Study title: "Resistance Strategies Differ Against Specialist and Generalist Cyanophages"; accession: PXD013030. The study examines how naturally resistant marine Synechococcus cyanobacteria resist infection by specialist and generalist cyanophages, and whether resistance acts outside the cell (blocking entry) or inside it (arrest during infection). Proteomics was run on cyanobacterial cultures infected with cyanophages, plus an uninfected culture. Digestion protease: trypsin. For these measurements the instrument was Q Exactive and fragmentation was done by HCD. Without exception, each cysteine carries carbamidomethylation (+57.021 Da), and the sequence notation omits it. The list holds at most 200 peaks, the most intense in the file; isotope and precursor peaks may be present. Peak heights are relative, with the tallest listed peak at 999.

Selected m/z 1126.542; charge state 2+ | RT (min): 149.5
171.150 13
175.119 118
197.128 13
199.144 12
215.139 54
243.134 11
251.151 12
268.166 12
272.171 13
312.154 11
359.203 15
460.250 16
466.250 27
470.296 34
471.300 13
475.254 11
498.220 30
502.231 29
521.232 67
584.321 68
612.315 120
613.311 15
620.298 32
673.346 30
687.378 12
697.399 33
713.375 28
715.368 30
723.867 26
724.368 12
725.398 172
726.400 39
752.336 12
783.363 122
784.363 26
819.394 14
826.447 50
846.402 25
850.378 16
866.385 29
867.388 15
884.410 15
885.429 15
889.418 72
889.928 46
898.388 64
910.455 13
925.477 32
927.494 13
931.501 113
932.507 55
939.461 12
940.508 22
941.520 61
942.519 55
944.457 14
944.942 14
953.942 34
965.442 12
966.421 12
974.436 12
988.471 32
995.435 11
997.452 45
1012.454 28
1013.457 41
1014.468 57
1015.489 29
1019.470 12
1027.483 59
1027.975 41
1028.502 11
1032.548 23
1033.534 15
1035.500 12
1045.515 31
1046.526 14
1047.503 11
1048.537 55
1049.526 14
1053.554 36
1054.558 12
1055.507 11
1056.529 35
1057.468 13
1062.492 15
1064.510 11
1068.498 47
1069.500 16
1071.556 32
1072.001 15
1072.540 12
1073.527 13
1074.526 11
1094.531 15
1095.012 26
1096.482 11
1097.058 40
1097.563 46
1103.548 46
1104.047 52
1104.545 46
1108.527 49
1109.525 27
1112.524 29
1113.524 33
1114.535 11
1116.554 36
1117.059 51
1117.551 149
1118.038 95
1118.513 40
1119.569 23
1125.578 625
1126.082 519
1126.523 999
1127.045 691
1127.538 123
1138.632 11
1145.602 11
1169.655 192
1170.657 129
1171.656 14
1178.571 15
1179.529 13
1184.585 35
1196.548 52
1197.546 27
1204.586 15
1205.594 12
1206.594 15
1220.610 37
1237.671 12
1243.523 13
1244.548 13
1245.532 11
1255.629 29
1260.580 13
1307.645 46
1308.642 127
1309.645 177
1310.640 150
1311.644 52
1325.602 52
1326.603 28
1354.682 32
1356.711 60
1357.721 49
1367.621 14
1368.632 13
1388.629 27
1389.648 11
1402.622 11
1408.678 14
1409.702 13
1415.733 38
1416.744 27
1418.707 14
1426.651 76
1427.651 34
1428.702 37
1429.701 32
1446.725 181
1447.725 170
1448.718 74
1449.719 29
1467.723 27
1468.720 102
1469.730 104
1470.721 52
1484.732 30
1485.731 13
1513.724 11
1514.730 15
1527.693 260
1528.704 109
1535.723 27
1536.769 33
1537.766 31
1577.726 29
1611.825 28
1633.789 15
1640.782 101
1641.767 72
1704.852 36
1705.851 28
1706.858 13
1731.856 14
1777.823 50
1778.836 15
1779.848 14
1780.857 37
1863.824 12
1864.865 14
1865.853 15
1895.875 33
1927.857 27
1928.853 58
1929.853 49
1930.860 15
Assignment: VVFEHITTEQAVDYVGSSDR
Conf.: 0.99
Also possible: none
Share of listed intensity explained: 25%
Fragment matches:
- a2, 171.150
- y1, 175.119
- int. IT-H2O, 197.128
- b2, 199.144
- int. IT, 215.139
- int. HI, 251.151
- b4, 475.254
- y5, 521.232
- a5, 584.321
- b5, 612.315
- y6, 620.298
- a6, 697.399
- b6, 725.398
- b6 13C, 726.400
- y7, 783.363
- y7 13C, 784.363
- b7, 826.447
- y16²⁺, 889.418
- y8, 898.388
- b8, 927.494
- y17-H2O²⁺, 944.942
- y17²⁺, 953.942
- y9, 997.452
- y18²⁺, 1027.483
- b9, 1056.529
- y10, 1068.498
- y10 13C, 1069.500
- p-H2O²⁺, 1117.551
- p-NH3²⁺, 1118.038
- y11-NH3, 1179.529
- b10, 1184.585
- y11, 1196.548
- y11 13C, 1197.546
- b11, 1255.629
- y12, 1325.602
- y12 13C, 1326.603
- b12, 1354.682
- y13, 1426.651
- y13 13C, 1427.651
- b13, 1469.730
- y14, 1527.693
- y14 13C, 1528.704
- y15, 1640.782
- b15, 1731.856
- y16, 1777.823
- y16 13C, 1778.836
- y16 13C2, 1779.848